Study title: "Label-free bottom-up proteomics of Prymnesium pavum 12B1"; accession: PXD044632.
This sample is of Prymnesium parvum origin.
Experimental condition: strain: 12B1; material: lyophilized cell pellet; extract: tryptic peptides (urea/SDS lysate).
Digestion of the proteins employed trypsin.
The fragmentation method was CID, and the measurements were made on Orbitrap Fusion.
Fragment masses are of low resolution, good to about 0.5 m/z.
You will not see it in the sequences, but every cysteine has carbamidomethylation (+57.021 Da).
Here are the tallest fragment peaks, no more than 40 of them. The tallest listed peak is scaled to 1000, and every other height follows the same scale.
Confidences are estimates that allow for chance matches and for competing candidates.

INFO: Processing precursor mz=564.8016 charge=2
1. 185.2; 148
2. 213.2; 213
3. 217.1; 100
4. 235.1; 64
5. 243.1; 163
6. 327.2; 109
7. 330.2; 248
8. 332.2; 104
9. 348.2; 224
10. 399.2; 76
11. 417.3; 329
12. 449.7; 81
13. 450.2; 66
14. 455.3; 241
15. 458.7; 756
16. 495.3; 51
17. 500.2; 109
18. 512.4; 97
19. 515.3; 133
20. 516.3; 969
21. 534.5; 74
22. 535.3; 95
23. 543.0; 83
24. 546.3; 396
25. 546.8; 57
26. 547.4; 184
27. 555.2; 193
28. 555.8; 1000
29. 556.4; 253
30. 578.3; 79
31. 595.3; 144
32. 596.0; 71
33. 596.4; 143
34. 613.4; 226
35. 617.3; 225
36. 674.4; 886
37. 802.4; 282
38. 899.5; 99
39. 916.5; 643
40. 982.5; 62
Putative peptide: VLNQGTPSGQK
ID confidence: confident, 99%
Chemical formula: C47H81N15O17
Calculated mass: 1127.5935 Da
Precursor mass error: -4.3 ppm
Bond coverage: 8 of 10
Protein match: Lipid-binding serum glycoprotein N-terminal domain-containing protein (AB1Y20_018046, A0AB34JMC5)
Protein's organism: Prymnesium parvum
Observed mass: 1127.589 Da
Order taken from the database: P7-S8, G9-Q10
Peak annotations: 555.8 (parent-H2O^2+) | 516.3 (y5) | 674.4 (y7) | 458.7 (y9^2+) | 916.5 (y9) | 802.4 (y8) | 455.3 (b4) | 613.4 (b6) | 617.3 (y6) | 213.2 (b2) | 185.2 (a2) | 595.3 (b6-H2O) | 515.3 (y10^2+) | 327.2 (b3) | 332.2 (y3) | 899.5 (y9-NH3) | 512.4 (b5) | 449.7 (y9-H2O^2+) | 982.5 (b10) | 495.3 (b5-NH3)